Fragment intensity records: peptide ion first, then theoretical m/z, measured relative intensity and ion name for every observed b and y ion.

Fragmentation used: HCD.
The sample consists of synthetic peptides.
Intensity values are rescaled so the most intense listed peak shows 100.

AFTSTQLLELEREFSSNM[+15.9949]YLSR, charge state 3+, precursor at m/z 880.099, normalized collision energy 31
[
175.119 = 23 <y1+>
219.113 = 82 <b2+>
320.160 = 36 <b3+>
703.330 = 16 <y11++>
767.851 = 23 <y12++>
824.393 = 59 <y13++>
888.915 = 53 <y14++>
945.457 = 89 <y15++>
973.441 = 21 <y8+>
1001.999 = 89 <y16++>
1066.028 = 67 <y17++>
1116.552 = 56 <y18++>
1160.068 = 81 <y19++>
1210.592 = 100 <y20++>
]

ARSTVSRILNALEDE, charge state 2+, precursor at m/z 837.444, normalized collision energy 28
[
148.060 = 4 <y1+>
228.146 = 4 <b2+>
263.087 = 2 <y2+>
315.178 = 1 <b3+>
379.717 = 1 <b7++>
392.130 = 2 <y3+>
416.225 = 1 <b4+>
492.801 = 2 <b9++>
505.214 = 2 <y4+>
515.294 = 1 <b5+>
549.823 = 4 <b10++>
585.341 = 1 <b11++>
602.326 = 1 <b6+>
641.883 = 4 <b12++>
706.404 = 20 <b13++>
723.875 = 1 <y13++>
758.427 = 2 <b7+>
763.918 = 100 <b14++>
801.926 = 1 <y14++>
916.462 = 1 <y8+>
1258.664 = 1 <y11+>
1446.743 = 4 <y13+>
]

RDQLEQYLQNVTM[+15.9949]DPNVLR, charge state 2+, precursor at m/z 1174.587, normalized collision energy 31
[
175.119 = 4 <y1+>
272.135 = 3 <b2+>
400.194 = 1 <b3+>
598.367 = 57 <y5+>
642.321 = 2 <b5+>
713.394 = 1 <y6+>
933.442 = 1 <b7+>
961.477 = 1 <y8+>
1030.989 = 1 <b17++>
1046.526 = 1 <b8+>
1087.531 = 1 <b18++>
1174.585 = 100 <b9+>
1174.589 = 100 <y10+>
1288.628 = 1 <b10+>
1302.647 = 1 <y11+>
1387.696 = 1 <b11+>
1706.853 = 1 <y14+>
1750.807 = 9 <b14+>
]

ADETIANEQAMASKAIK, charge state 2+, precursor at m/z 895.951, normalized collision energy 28
[
147.113 = 14 <y1+>
187.071 = 14 <b2+>
260.197 = 9 <y2+>
316.114 = 15 <b3+>
331.234 = 17 <y3+>
417.162 = 48 <b4+>
459.329 = 6 <y4+>
530.246 = 19 <b5+>
546.361 = 14 <y5+>
595.814 = 4 <y11++>
601.283 = 12 <b6+>
617.398 = 16 <y6+>
631.332 = 18 <y12++>
687.874 = 19 <y13++>
715.326 = 5 <b7+>
738.398 = 25 <y14++>
748.439 = 15 <y7+>
766.357 = 6 <b15++>
802.919 = 19 <y15++>
819.476 = 26 <y8+>
822.898 = 1 <b16++>
844.368 = 11 <b8+>
860.433 = 6 <y16++>
947.534 = 29 <y9+>
972.427 = 4 <b9+>
1043.464 = 3 <b10+>
1076.577 = 23 <y10+>
1190.620 = 56 <y11+>
1261.657 = 100 <y12+>
1374.741 = 14 <y13+>
1475.789 = 3 <y14+>
1531.706 = 4 <b15+>
1644.790 = 5 <b16+>
]